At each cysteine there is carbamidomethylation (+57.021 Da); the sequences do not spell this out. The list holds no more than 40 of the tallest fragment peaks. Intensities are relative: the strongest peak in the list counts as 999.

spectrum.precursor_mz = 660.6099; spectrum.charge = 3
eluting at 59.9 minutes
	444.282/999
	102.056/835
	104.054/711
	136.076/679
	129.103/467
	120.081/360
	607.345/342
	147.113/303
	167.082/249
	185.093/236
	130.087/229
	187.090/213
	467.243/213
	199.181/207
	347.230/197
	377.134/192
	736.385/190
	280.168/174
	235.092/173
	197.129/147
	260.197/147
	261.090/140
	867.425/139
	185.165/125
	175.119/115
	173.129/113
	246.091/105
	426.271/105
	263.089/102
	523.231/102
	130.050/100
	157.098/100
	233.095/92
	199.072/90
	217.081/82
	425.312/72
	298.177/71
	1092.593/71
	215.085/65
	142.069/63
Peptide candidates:
1) MMNFDDTEEMEYPSLK | 99%
Molecular formula: C84H126N18O31S3 | Monoisotopic mass: 1978.7999 Da | Precursor mass error: +4.0 ppm | Intensity explained: 82% | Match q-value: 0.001 | Measured neutral mass: 1978.808 Da | Cleavage: one end was not made by the enzyme
Annotation:
102.056 imm. E
104.054 imm. M
120.081 imm. F
129.103 y(1)-H2O
130.087 y(1)-NH3
136.076 imm. Y
147.113 y(1)
157.098 internal-PS-CO
167.082 internal-PS-H2O
185.093 internal-PS
199.072 internal-DT-H2O
217.081 internal-DT
233.095 internal-EM-CO
235.092 a(2)
246.091 internal-MN
260.197 y(2)
261.090 internal-EM
263.089 b(2)
280.168 internal-PSL-H2O
298.177 internal-PSL
347.230 y(3)
377.134 b(3)
426.271 y(4)-H2O
444.282 y(4)
607.345 y(5)
736.385 y(6)
867.425 y(7)

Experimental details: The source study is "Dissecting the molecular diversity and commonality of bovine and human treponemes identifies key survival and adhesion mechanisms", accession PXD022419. Conditions of this sample: material: cell pellet. Proteins were cut into peptides with trypsin. These spectra were measured on Q Exactive.